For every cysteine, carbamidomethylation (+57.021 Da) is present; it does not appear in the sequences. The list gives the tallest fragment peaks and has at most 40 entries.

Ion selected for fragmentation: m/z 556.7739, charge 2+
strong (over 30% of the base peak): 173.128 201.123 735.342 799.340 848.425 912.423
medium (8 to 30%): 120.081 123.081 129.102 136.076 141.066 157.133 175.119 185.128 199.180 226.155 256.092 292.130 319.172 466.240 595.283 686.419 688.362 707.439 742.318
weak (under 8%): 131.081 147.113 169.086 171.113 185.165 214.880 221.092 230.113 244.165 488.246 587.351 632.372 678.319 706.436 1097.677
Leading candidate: SLLGM(+15.99)EFSGR (99%)
Matched intensity: 69%
Cleavages seen: 7 of 9
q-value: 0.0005
Protein match: Fatty acid synthase (FASN, P49327)
Location: 1597-1606
Measured neutral mass: 1111.533 Da
Assigned peaks: y1 175.12 | y3 319.17 | y4 466.24 | y5 595.28 | y6 742.32 | y7 799.34 | y8 912.42 | b2 201.12 | y6-CH4SO 678.32 | y7-CH4SO 735.34 | y8-CH4SO 848.43 | a2 173.13 | internal LG 171.11 | internal FSG 292.13 | imm. F 120.08

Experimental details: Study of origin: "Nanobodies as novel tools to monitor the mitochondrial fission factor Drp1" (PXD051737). The origin of the sample is Homo sapiens. Nanotrap immunoprecipitation from Triton lysates, short SDS-PAGE, Coomassie, in-gel tryptic digestion; Easy-nLC 1200 C18 60 min gradient, Q Exactive HF positive mode top-7 HCD DDA; MaxQuant label-free quantification. Cleavage enzyme: trypsin. The mass spectrometer used for acquisition was Q Exactive HF. These are deconvoluted peaks, so an ion of higher charge, the precursor included, can appear at its 1+ m/z.